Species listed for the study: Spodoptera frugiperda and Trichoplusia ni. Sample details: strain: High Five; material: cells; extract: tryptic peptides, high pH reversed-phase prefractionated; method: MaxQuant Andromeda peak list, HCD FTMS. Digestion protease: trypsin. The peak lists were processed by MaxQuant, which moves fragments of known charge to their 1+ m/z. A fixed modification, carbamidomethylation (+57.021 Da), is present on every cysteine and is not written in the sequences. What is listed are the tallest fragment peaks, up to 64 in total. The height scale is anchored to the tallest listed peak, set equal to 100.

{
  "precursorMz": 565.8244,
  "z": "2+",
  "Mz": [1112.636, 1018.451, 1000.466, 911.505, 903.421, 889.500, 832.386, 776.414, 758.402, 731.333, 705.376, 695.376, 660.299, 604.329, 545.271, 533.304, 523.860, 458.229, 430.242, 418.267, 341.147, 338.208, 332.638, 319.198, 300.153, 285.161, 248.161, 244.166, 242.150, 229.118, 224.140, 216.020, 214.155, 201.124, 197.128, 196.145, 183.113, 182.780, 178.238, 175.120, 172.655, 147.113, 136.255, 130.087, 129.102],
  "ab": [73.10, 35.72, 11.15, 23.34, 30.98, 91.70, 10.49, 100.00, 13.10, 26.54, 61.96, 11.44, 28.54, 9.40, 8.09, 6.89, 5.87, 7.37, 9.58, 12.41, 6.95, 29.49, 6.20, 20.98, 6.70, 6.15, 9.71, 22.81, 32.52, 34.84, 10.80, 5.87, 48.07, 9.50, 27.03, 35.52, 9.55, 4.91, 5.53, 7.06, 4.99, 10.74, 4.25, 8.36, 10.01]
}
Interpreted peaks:
147.113,y1
248.161,y2
319.198,y3
418.267,y4
604.329,y6
705.376,y7
776.414,y8
889.500,y9
242.150,b2
129.102,y1-18
130.087,y1-17
758.402,y8-18
224.140,b2-18
338.208,b3-17
695.376,b7-18
214.155,a2
Candidate sequences:
#1 QLLATADVATK	confident, 99%
Modified residues: none; Formula: C49H87N13O17; Calculated mass: 1129.6343 Da; Matched intensity: 50%; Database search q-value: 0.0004; From protein: LOW QUALITY PROTEIN: kinesin-like protein Klp61F (LOC113501832, A0A7E5WE16); Protein's organism: Trichoplusia ni; Neutral mass: 1129.634 Da